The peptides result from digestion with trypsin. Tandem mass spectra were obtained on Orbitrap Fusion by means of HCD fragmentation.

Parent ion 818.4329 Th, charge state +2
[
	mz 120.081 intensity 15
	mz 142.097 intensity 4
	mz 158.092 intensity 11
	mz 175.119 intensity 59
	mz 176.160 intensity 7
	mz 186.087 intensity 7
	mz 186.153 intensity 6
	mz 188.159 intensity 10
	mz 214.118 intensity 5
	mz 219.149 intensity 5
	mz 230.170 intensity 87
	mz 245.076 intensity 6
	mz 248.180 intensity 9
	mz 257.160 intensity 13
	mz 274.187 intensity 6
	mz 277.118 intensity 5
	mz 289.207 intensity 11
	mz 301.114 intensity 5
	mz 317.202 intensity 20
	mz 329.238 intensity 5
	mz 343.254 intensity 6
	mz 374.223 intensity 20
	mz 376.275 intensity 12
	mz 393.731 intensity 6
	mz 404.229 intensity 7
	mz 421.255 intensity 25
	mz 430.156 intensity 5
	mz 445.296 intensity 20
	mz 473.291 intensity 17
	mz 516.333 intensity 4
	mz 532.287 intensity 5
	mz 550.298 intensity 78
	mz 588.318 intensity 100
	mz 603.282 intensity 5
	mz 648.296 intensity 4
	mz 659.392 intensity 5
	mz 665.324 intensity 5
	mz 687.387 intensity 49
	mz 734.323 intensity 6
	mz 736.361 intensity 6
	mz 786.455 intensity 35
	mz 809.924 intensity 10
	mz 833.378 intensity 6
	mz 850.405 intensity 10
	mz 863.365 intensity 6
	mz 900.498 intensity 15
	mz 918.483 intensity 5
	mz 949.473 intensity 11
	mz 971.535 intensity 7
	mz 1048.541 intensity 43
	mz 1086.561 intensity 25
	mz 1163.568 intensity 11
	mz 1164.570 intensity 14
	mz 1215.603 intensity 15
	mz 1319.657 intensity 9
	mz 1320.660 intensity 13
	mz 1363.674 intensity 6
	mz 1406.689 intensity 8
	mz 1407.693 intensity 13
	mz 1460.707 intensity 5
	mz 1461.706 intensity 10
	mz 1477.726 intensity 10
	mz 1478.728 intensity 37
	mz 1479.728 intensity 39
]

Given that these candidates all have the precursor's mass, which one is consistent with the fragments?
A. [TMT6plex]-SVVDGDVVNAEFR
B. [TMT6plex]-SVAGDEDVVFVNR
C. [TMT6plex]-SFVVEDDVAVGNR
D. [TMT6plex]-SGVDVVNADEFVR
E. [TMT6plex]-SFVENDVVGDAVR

D
The b and y ion matches total 5 for A, 3 for B, 3 for C, 21 for D and 4 for E.

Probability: 99%
Assigned peaks: b4 588.318; tag ion 230.170; y4 550.298; y1 175.119; b5 687.387; y9 1048.541; b6 786.455; y3 421.255; b9 1086.561; b1 317.202; a3 445.296; b2 374.223; b3 473.291; Imm-F 120.081; b10 1215.603; b7 900.498; y10 isotope 1164.570; y12 isotope 1320.660; y2-NH3 257.160; y1-NH3 158.092; y10 1163.568; a1 289.207; y8 949.473; y7 850.405; y12 1319.657; b8 971.535; internal NA 186.087; y3-NH3 404.229; y2 274.187; y6 736.361; internal DE 245.076; y7-NH3 833.378; y5 665.324; internal NAD 301.114; internal EF 277.118; internal NADE 430.156; a5 659.392; internal VN 214.118; y4-H2O 532.287; y5-NH3 648.296